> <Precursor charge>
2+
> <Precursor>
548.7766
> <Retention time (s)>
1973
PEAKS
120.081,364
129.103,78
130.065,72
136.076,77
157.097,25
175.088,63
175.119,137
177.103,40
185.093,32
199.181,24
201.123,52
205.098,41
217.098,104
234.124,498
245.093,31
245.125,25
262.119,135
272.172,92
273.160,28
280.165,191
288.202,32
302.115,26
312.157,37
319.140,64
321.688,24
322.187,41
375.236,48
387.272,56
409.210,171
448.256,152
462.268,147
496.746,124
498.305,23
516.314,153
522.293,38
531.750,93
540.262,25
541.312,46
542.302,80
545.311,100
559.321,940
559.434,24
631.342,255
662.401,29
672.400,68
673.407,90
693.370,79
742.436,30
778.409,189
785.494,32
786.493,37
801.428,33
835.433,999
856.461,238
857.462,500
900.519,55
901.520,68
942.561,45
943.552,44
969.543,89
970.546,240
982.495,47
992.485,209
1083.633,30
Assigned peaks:
m/z 175.12: y1
m/z 288.20: y2
m/z 387.27: y3
m/z 516.31: y4
m/z 631.34: y5
m/z 778.41: y6
m/z 835.43: y7
m/z 982.50: y8
m/z 262.12: b2
m/z 319.14: b3
m/z 498.31: y4-H2O
m/z 409.21: y7-H2O++
m/z 245.09: b2-NH3
m/z 302.12: b3-NH3
m/z 234.12: a2
m/z 540.26: p-NH3++
m/z 177.10: internal FG-CO
m/z 205.10: internal FG
m/z 120.08: imm(F)
First choice: NFGFDEVLR
P(correct): 99%
Mods: none; Calculated mass: 1095.5349 Da; Share of listed intensity explained: 41%; Bond coverage: 8 of 8; Precursor neutral mass: 1095.539 Da; Order not shown by the fragments: none
Probably co-isolated: KGVYPPVDILPSLSR/3 at m/z 547.65, with y3 375.24, b4 448.26, y4 462.27, b5 545.31, y5 559.32, y6 672.40, y7 785.49, b8 856.46, y8 900.52, b9 969.54

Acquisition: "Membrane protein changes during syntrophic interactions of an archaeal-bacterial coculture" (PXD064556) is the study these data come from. Organisms in this study: Nitratidesulfovibrio vulgaris str. Hildenborough and Methanococcus maripaludis S2. Experimental condition: treatment: monoculture; material: whole cells; medium: CCMA medium, anaerobic, 37 °C; time: stationary phase. Cleaved with trypsin. Instrument: Orbitrap Exploris 480, HCD.